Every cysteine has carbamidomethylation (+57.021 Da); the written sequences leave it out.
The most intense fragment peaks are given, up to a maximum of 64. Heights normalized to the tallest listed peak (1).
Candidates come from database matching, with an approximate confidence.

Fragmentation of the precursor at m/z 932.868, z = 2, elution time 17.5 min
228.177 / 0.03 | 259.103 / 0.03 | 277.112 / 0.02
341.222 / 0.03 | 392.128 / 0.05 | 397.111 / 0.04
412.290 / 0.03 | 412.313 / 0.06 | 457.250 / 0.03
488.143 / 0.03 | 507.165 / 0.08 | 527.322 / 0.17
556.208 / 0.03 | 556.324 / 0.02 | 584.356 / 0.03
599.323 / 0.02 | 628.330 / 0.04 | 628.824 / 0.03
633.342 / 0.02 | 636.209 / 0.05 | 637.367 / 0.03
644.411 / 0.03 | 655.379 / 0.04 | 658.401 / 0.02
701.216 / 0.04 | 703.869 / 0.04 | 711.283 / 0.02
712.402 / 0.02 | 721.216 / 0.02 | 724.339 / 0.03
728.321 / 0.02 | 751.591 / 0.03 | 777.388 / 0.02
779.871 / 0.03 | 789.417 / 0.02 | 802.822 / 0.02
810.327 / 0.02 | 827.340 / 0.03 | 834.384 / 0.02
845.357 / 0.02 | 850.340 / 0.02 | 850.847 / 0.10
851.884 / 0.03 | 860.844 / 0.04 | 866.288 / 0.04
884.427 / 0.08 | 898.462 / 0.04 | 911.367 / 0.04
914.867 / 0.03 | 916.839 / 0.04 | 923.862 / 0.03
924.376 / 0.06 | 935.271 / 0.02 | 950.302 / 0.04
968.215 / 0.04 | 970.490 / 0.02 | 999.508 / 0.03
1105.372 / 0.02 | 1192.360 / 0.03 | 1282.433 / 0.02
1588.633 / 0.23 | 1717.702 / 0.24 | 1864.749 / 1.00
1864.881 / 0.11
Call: VKALN(deam)GAGGDDDDEDDEE
P(correct): 90%
Calculated mass: 1863.7130 Da; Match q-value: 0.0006; Observed mass: 1863.721 Da
Labelled peaks: {"b17": 1717.70, "b16": 1588.63, "b5": 527.32, "y4": 507.17, "y3": 392.13, "y5": 636.21, "b7": 655.38, "prec-H2O++": 923.86, "b4": 412.29, "b7-H2O": 637.37, "y11-H2O": 1192.36, "b8": 712.40, "b17-H2O++": 850.34}

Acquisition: Sample origin: Arabidopsis thaliana. Sample conditions: material: seedlings; time: 10 days; extract: anti-GFP immunoprecipitation. Peptides were produced with trypsin as the protease. Instrument and fragmentation method: timsTOF Pro, CID.